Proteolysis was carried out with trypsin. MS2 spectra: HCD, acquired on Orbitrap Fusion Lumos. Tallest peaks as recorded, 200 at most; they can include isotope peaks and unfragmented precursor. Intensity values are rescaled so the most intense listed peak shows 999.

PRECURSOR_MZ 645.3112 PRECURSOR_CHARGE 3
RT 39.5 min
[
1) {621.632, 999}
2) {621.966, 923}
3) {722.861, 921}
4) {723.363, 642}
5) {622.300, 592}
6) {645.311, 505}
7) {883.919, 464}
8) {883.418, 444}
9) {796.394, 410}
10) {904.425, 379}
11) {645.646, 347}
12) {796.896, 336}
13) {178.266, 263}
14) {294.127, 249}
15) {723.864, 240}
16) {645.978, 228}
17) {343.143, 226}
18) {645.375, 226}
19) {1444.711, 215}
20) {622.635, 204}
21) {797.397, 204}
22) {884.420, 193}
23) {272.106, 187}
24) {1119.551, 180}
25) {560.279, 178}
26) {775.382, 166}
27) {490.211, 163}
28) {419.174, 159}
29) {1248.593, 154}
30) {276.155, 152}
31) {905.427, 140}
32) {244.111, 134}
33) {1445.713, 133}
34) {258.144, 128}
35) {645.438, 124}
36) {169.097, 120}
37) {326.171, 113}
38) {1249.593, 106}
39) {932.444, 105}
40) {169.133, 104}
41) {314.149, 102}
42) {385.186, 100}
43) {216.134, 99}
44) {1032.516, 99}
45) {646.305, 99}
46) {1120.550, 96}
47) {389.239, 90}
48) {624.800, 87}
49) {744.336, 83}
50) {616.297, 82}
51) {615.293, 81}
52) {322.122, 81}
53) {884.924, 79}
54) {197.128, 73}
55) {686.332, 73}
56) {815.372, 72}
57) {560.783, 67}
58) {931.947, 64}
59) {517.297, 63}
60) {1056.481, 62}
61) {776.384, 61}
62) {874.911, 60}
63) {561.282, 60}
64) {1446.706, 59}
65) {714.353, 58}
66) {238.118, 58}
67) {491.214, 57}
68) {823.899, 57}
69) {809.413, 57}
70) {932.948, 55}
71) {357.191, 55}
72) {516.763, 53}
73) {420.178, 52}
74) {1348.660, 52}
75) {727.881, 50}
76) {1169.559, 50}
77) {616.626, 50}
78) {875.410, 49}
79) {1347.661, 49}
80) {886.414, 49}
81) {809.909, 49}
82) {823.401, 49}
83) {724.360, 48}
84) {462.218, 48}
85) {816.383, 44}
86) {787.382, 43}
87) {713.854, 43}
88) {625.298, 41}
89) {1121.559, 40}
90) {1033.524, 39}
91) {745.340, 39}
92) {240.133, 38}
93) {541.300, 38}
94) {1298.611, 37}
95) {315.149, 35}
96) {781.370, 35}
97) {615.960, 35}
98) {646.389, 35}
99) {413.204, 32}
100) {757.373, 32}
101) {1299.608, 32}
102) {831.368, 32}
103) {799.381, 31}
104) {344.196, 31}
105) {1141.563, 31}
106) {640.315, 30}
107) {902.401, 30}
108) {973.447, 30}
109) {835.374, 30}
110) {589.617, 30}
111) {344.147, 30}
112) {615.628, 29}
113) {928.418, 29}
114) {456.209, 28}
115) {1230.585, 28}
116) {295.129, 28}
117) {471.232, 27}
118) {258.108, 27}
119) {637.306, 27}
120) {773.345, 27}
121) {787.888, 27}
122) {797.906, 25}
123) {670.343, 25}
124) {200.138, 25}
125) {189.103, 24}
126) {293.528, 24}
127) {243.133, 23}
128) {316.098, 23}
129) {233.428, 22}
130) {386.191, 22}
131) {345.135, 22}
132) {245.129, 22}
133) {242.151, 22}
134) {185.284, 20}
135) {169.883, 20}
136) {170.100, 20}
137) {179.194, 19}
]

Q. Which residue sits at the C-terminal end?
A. Lysine, i.e. K.

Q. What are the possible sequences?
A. APC(+71.04)FPVESKEEEQIEK - 90%

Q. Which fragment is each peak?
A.
276.155: y2
389.239: y3
517.297: y4
775.382: y6
904.425: y7
1032.516: y8
516.763: y8^2+
1119.551: y9
560.279: y9^2+
1248.593: y10
624.800: y10^2+
1347.661: y11
1444.711: y12
722.861: y12^2+
796.394: y13^2+
883.418: y14^2+
931.947: y15^2+
621.632: y15^3+
169.097: b2
343.143: b3
490.211: b4
686.332: b6
815.372: b7
902.401: b8
773.345: b13^2+
258.144: y2-18
757.373: y6-18
886.414: y7-18
1230.585: y10-18
713.854: y12-18^2+
714.353: y12-17^2+
787.382: y13-18^2+
874.911: y14-17^2+
315.149: a3
462.218: a4
645.311: precursor^3+
169.133: int. PV-28
197.128: int. PV
216.134: int. SK
242.151: int. QI
243.133: int. IE
244.111: int. PC(+71.04)-28
245.129: int. FP
258.108: int. EQ
272.106: int. PC(+71.04)
294.127: int. C(+71.04)F-28
322.122: int. C(+71.04)F
326.171: int. PVE
344.196: int. FPV
413.204: int. PVES
419.174: int. PC(+71.04)F
541.300: int. PVESK
615.293: int. PC(+71.04)FPV
670.343: int. PVESKE
744.336: int. PC(+71.04)FPVE
170.100: b2 iso1
295.129: int. C(+71.04)F-28 iso1
344.147: b3 iso1
420.178: int. PC(+71.04)F iso1
491.214: b4 iso1
560.783: y9^2+ iso1
561.282: y9^2+ iso2
621.966: y15^3+ iso1
622.300: y15^3+ iso2
622.635: y15^3+ iso3
625.298: y10^2+ iso1
645.646: precursor^3+ iso1
645.978: precursor^3+ iso2
723.363: y12^2+ iso1
723.864: y12^2+ iso2
724.360: y12^2+ iso3
745.340: int. PC(+71.04)FPVE iso1
776.384: y6 iso1
787.888: y13-18^2+ iso1
796.896: y13^2+ iso1
797.397: y13^2+ iso2
875.410: y14-17^2+ iso1
883.919: y14^2+ iso1
884.420: y14^2+ iso2
884.924: y14^2+ iso3
905.427: y7 iso1
932.444: y15^2+ iso1
932.948: y15^2+ iso2
1033.524: y8 iso1
1120.550: y9 iso1
1121.559: y9 iso2
1249.593: y10 iso1
1348.660: y11 iso1
1445.713: y12 iso1
1446.706: y12 iso2